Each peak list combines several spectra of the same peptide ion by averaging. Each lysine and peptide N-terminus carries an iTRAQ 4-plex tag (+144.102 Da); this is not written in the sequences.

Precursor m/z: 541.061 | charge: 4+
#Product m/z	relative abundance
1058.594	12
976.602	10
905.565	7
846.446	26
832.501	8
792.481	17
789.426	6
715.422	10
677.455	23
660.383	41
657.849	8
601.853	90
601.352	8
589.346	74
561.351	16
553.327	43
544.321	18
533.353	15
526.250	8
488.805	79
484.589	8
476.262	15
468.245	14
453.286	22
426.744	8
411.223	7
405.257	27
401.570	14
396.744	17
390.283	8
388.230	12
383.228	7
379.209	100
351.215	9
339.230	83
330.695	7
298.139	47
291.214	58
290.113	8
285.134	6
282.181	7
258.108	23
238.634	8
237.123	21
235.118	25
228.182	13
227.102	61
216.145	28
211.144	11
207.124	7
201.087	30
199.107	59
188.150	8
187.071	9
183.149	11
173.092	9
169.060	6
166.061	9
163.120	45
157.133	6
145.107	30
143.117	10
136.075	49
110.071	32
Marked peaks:
- y1, 291.214
- y2, 405.257
- y3, 677.455
- y3^2+, 339.230
- y4, 792.481
- y4^2+, 396.744
- y5, 905.565
- y5^2+, 453.286
- y6, 976.602
- y6^2+, 488.805
- y7^2+, 553.327
- y8^2+, 601.853
- y8^3+, 401.570
- b1, 216.145
- b2, 379.209
- b3, 476.262
- b4, 589.346
- b5, 660.383
- b6, 789.426
- b7, 846.446
- y2-17, 388.230
- y7-18^2+, 544.321
- a1, 188.150
- a2, 351.215
- a4, 561.351
- int(EG-18), 169.060
- int(AE-28), 173.092
- int(PL-28), 183.149
- int(EG), 187.071
- int(PE-28), 199.107
- int(AE), 201.087
- int(PL), 211.144
- int(PE), 227.102
- int(AEG), 258.108
- int(PLA), 282.181
- int(PEA), 298.139
- int(PLAE), 411.223
- int(PLAEG), 468.245
- int(PEAID), 526.250
- Y immonium, 136.075
- cleaved tag, 145.107
Assignment: AYPLAEGLPEAIDKNK [99%]
Elemental formula: C90[13C]9H161N22[15N]3O28 | Bond coverage: 15 of 15 | Order not fixed by the main ion series: none

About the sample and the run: Organism: Plasmodium falciparum. Dissociation method: HCD.